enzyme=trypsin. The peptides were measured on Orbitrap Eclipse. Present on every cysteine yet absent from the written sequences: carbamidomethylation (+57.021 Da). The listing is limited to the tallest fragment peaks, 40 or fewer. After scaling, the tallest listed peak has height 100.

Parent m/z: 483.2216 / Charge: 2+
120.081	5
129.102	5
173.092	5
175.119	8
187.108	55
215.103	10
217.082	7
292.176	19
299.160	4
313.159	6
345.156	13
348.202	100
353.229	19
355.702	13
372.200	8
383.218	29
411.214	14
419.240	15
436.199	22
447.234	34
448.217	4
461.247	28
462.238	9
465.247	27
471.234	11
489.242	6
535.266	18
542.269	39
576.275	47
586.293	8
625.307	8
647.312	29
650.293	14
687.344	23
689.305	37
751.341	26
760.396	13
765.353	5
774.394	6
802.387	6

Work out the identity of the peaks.
y1 175.119, a2 187.108, b2 215.103, y4-CH4SO 372.200, y4 436.199, y5 535.266, y6-CH4SO 586.293, y6 650.293, y7-CH4SO 687.344, y7 751.341

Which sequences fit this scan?
DVTDVGM(+15.99)GR
P(correct): 0.99
Close rivals: nothing close
Likely co-fragmented peptide: QRADAM(+15.99)LADAQSR, 3+, precursor 483.57. Ions: y4 461.247, b4 471.234, b5 542.269, y5 576.275, y6 647.312, b6 689.305, y7 760.396, b7 802.387